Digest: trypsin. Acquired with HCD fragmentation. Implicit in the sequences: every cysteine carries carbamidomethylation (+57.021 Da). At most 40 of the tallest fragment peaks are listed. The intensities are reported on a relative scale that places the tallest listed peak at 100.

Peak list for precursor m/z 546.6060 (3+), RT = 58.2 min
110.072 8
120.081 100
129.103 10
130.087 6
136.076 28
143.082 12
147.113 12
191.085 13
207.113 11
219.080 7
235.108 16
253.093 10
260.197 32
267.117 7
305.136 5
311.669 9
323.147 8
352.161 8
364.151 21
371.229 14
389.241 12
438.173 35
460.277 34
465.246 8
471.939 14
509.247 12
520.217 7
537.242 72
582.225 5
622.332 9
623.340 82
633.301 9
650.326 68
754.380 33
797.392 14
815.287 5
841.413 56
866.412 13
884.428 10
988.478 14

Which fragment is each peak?
110.072 is immonium H, 120.081 is immonium F, 129.103 is y1-H2O, 130.087 is y1-NH3, 136.076 is immonium Y, 147.113 is y1, 191.085 is int(SM-CO), 207.113 is int(FS-CO), 219.080 is int(SM), 235.108 is int(FS), 253.093 is int(HD), 260.197 is y2, 305.136 is b3-H2O, 323.147 is b3, 352.161 is int(HDV), 364.151 is int(YAE), 371.229 is y3-H2O, 389.241 is y3, 438.173 is b4, 460.277 is y4, 465.246 is int(HDVL), 509.247 is a5, 520.217 is b5-NH3, 537.242 is b5, 622.332 is a6, 623.340 is y5, 633.301 is b6-NH3, 650.326 is b6, 754.380 is y6, 797.392 is b7, 841.413 is y7, 866.412 is b8-H2O, 884.428 is b8, 988.478 is y8

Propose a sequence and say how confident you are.
#1 NAHDVLFSMYAELK [confident, 99%]